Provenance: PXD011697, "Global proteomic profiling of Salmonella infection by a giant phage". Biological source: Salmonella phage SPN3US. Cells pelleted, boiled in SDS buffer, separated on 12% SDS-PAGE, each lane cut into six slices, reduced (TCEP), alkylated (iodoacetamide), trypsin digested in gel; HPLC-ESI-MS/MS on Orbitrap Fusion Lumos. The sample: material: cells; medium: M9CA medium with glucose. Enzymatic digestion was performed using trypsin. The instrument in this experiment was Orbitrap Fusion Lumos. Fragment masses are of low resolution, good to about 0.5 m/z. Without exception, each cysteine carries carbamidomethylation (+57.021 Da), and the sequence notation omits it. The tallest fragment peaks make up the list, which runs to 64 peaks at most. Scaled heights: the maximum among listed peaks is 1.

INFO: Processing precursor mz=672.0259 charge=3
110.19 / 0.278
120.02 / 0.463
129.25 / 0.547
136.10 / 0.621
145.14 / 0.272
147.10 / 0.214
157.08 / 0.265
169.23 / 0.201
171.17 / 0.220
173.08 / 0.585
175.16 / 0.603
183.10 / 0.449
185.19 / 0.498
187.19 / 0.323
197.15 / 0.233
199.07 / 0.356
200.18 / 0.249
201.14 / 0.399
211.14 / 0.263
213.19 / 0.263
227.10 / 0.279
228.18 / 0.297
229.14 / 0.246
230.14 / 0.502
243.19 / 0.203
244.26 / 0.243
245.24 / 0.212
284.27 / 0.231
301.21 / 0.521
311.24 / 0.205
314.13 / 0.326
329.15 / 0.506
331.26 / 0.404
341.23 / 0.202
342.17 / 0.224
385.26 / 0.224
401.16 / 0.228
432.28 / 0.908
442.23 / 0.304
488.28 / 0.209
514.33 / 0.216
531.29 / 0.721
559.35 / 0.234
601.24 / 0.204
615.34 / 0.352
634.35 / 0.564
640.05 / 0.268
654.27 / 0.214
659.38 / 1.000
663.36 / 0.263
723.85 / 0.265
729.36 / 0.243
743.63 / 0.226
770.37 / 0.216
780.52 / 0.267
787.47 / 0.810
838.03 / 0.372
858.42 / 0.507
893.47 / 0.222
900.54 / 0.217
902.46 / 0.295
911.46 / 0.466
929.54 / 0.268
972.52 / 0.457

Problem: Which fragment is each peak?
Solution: y1 175.16; y3 331.26; y4 432.28; y5 531.29; y6 659.38; y7 787.47; y8 858.42; y9 972.52; y17^2 893.47; b2 173.08; b3 230.14; b4 329.15; b5 442.23; b8 729.36; b10 929.54; y1-H2O 157.08; y5-NH3 514.33; y7-NH3 770.37; b4-H2O 311.24; a2 145.14; b19-H2O^2 or b10-H2O 911.46

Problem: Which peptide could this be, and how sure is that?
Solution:
1) TAGVLGDDLSLNAQQVTGVR [99%]

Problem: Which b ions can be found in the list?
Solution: b2, b3, b4, b5, b8 and b10.

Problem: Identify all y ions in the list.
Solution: y1, y3, y4, y5, y6, y7, y8, y9 and y17.

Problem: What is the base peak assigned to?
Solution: That peak, m/z 659.38, is y6: the last 6 residues (QVTGVR), charge 1+.

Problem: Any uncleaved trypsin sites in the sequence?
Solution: None present.